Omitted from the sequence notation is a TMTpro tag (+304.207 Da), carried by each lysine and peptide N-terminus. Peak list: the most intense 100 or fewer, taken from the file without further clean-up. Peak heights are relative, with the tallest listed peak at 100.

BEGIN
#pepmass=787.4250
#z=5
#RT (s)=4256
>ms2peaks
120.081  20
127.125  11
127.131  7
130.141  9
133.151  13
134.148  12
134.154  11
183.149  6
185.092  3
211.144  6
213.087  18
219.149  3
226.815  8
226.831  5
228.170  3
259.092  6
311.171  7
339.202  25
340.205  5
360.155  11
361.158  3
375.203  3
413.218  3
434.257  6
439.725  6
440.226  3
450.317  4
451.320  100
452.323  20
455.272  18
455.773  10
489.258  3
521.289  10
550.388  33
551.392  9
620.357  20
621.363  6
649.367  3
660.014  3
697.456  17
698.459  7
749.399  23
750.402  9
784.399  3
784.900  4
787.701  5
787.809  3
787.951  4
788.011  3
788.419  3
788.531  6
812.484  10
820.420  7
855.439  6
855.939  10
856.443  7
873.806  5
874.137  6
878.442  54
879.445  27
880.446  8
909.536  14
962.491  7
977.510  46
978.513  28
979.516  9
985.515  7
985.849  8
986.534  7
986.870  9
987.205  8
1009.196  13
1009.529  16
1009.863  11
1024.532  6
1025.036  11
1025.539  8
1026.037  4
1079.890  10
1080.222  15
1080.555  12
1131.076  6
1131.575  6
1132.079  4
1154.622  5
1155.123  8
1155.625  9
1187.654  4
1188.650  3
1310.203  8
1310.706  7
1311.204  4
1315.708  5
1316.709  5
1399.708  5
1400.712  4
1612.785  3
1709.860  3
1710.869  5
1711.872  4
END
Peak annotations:
* 451.320 = y1
* 550.388 = y2
* 697.456 = y3
* 812.484 = y4
* 909.536 = y5
* 455.272 = y5^2
* 1154.622 = y19^2
* 434.257 = b1
* 521.289 = b2
* 620.357 = b3
* 749.399 = b4
* 878.442 = b5
* 977.510 = b6
* 1187.654 = b8
* 1315.708 = b9
* 183.149 = int PL-CO
* 185.092 = int PD-CO
* 211.144 = int PL
* 213.087 = int PD
* 259.092 = int EE
* 311.171 = int PVN
* 339.202 = int PLQ
* 360.155 = int PDF
* 649.367 = int PLQPVN
* 120.081 = F immonium
* 127.125 = reporter
* 127.131 = reporter
* 130.141 = reporter
* 133.151 = reporter
* 134.148 = reporter
* 134.154 = reporter
* 340.205 = int PLQ isotope
* 361.158 = int PDF isotope
* 452.323 = y1 isotope
* 455.773 = y5^2 isotope
* 551.392 = y2 isotope
* 621.363 = b3 isotope
* 698.459 = y3 isotope
* 750.402 = b4 isotope
* 879.445 = b5 isotope
* 880.446 = b5 2nd isotope
* 978.513 = b6 isotope
* 979.516 = b6 2nd isotope
* 1155.123 = y19^2 isotope
* 1155.625 = y19^2 2nd isotope
* 1188.650 = b8 isotope
* 1316.709 = b9 isotope
Suggested sequence: ESVEEVPLQPVNPHSANRPPVVSDAAPDFVK
Assignment confidence: very high
Other possibilities: none found
Modifications: only the fixed ones; Chemical formula: C163[13C]14H280N42[15N]4O54; Calculated mass: 3932.0929 Da; Precursor error: -1.1 ppm; Share of listed intensity explained: 68%; Residues the ladder does not order: P7-L8, P10-N12, P13-A26

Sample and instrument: Protease for the digest: trypsin. Instrument = Orbitrap Fusion Lumos.